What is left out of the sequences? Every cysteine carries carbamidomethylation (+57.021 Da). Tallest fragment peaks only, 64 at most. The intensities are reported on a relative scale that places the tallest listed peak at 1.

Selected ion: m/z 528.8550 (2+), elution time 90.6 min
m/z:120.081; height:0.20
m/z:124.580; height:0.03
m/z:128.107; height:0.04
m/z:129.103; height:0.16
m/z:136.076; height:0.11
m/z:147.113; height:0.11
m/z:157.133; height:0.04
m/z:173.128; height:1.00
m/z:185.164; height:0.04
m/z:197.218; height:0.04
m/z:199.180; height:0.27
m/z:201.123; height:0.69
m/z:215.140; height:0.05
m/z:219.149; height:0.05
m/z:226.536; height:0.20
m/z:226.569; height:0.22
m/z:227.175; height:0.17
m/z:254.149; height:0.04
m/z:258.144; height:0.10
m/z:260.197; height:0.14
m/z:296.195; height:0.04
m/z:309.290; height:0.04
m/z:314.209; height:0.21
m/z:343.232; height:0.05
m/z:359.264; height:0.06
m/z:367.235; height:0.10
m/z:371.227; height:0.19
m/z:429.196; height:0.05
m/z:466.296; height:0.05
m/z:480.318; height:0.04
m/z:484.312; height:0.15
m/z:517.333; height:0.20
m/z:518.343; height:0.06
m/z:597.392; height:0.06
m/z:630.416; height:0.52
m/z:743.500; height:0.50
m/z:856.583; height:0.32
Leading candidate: SLIILSAVLK - 75%; alternatively SLIIISAVLK - 25%
Observed mass: 1055.695 Da
Fragment assignments for the leading candidate:
| m/z | ion |
|---|---|
| 173.13 | a2 |
| 201.12 | b2 |
| 630.42 | y6 |
| 743.50 | y7 |
| 856.58 | y8 |
| 199.18 | internal LI-CO |
| 314.21 | b3 |
| 517.33 | y5 |
| 371.23 | internal LSAV |
| 227.18 | internal LI |
| 129.10 | y1-H2O |
| 260.20 | y2 |
| 147.11 | y1 |
| 258.14 | internal SAV |
| 359.26 | y3 |
| 296.20 | b3-H2O |

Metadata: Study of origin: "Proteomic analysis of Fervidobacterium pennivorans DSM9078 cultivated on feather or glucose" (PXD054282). Taxon: Fervidobacterium pennivorans DSM 9078. Sample details: strain: DSM 9078; genome: CP003260. The proteins underwent trypsin digestion. Measured on Orbitrap Exploris 480.